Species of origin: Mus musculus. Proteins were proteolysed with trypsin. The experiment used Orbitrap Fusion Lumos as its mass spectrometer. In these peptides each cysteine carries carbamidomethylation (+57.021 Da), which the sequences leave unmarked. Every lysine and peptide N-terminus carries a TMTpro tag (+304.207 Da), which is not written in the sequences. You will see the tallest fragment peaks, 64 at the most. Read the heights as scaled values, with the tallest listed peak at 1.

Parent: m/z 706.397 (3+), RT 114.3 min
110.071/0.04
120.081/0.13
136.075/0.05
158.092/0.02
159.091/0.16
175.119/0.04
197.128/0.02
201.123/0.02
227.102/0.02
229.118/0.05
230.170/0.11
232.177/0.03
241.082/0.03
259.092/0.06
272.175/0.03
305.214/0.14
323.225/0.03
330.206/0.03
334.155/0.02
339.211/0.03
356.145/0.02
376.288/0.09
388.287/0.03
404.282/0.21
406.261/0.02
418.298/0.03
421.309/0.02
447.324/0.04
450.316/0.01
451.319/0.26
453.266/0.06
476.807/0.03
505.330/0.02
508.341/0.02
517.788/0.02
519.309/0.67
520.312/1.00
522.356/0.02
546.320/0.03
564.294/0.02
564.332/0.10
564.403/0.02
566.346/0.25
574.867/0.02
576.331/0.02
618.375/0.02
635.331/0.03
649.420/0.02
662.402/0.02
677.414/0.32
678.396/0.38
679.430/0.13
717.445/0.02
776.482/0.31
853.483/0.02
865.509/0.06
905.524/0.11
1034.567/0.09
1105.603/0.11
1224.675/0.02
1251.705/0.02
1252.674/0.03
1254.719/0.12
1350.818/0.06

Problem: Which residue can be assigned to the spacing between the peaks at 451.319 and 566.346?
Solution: Gap 115.027: aspartate (D), residue mass 115.027.

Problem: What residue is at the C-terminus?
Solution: K, lysine.

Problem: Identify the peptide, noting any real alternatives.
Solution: TGTLVEEAFWIDK
Estimated confidence: 0.99

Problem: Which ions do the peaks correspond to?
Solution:
* 120.081 = immonium F
* 159.091 = immonium W
* 305.214 = intact tag
* 406.261 = b1+
* 451.319 = y1+
* 546.320 = b3-H2O+
* 564.332 = b3+
* 566.346 = y2+
* 649.420 = a4+
* 662.402 = y3-NH3+
* 677.414 = b4+
* 679.430 = y3+
* 776.482 = b5+
* 865.509 = y4+
* 905.524 = b6+
* 1034.567 = b7+
* 1105.603 = b8+
* 1224.675 = a9+
* 1252.674 = b9+

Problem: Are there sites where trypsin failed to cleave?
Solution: Count: 0.

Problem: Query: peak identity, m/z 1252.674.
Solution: m/z 1252.674 is due to b9+, that is, the first 9 residues (TGTLVEEAF), charge 1+.

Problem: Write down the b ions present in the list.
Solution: b1, b3, b4, b5, b6, b7, b8 and b9.